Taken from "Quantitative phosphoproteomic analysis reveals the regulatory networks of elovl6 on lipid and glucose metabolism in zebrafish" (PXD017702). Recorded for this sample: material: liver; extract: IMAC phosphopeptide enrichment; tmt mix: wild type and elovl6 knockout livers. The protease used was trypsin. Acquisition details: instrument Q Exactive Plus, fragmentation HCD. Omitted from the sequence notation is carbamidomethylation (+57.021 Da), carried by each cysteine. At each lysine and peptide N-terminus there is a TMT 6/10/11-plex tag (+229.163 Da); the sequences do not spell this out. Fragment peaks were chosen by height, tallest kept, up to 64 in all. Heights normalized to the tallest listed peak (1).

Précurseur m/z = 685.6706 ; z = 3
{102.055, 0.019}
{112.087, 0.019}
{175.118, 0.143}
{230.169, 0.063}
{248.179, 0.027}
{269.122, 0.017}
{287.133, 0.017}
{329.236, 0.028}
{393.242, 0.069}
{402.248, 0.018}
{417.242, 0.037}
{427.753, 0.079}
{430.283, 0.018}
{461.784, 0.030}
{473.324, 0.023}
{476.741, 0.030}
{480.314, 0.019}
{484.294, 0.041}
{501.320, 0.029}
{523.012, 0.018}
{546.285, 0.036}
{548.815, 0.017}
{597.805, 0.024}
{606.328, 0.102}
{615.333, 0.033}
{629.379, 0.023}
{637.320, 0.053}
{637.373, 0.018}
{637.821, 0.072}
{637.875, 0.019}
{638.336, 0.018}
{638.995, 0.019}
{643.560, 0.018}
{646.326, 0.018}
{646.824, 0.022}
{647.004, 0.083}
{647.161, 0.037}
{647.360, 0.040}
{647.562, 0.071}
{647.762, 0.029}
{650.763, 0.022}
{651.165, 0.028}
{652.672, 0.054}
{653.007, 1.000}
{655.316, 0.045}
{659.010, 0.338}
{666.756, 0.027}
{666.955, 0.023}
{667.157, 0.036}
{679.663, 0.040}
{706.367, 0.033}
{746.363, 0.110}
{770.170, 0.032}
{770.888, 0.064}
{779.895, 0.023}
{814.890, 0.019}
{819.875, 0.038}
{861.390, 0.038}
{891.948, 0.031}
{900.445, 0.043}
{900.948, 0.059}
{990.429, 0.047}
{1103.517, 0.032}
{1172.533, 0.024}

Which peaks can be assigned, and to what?
175.118  y1
417.242  y3
546.285  y4
746.363  y6
861.390  y7
990.429  y8
1103.517  y9
329.236  b1
430.283  b2
501.320  b3
629.379  b4
393.242  b5^2+
476.741  b6^2+
597.805  b8^2+
655.316  b9^2+
819.875  b12^2+
287.133  y2-17
1172.533  y10-98
814.890  y14-98^2+
427.753  b6-98^2+
484.294  b7-98^2+
548.815  b8-98^2+
606.328  b9-98^2+
706.367  b11-98^2+
770.888  b12-98^2+
891.948  b14-98^2+
473.324  a3
653.007  parent-98^3+
679.663  parent-18^3+
102.055  imm. E
112.087  imm. R-17
230.169  cleaved tag

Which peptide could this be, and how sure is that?
VTAQRS(ph)IEDAEEIER - 99%

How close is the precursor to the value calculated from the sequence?
A theoretical m/z of 685.6701 puts the error at +0.8 ppm.

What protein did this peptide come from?
Uncharacterized protein lsp1a isoform X1 (lsp1a, A0A8M1RN68), residues 21 to 35.